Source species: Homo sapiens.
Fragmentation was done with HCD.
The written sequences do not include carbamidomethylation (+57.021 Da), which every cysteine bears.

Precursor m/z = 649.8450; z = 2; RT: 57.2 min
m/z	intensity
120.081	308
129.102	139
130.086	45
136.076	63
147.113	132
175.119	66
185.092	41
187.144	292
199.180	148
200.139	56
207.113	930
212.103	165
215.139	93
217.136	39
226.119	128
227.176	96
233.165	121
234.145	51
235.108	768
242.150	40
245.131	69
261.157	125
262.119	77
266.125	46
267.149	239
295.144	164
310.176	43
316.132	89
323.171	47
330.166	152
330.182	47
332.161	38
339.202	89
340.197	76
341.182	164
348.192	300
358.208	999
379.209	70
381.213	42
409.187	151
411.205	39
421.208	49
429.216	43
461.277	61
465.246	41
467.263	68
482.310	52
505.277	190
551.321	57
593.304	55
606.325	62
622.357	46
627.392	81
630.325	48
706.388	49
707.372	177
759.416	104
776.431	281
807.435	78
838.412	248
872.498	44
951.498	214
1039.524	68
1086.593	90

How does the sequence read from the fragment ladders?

The precursor at m/z 649.8450 with charge 2+ has a neutral mass of 1297.675 Da.

The y ladder begins at 19.018 (water plus a proton) and is read from the C-terminus:
y1 147.113: +128.095 = K
y2 261.157: +114.044 = N
y3 358.208: +97.051 = P
y4 505.277: +147.069 = F
y5 606.325: +101.048 = T
y6 707.372: +101.047 = T
y7 838.412: +131.040 = M
y8 951.498: +113.086 = L/I
MH+ - last y ion: 347.18 = a stretch that the mass alone does not identify

The b-ion series, read from the N-terminus, with a start of 1.007 (one proton):
b2 235.108: +234.101 = a mass that would fit A + Y, or F + S, or H + P
b3 348.192: +113.084 = L/I
b4 461.277: +113.085 = L/I

The steps fix (234.101 Da)LLMTTFPNK, where a mass stands for residues that they leave open. Mass does not tell L from I, so L stands for either.

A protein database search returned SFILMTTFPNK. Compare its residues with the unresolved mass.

- SF: calculated 234.100, observed 234.101
The peptide's calculated mass is 1297.674 Da.

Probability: 99%
Explained peaks: 120.081 (Imm-F), 129.102 (y1-H2O), 130.086 (y1-NH3), 147.113 (y1), 199.180 (internal-IL-CO), 207.113 (a2), 212.103 (internal-PN), 217.136 (internal-LM-CO), 227.176 (internal-IL), 235.108 (b2), 245.131 (internal-LM), 261.157 (y2), 330.182 (b3-H2O), 340.197 (y3-H2O), 341.182 (y3-NH3), 348.192 (b3), 358.208 (y3), 461.277 (b4), 505.277 (y4), 606.325 (y5), 707.372 (y6), 838.412 (y7), 951.498 (y8)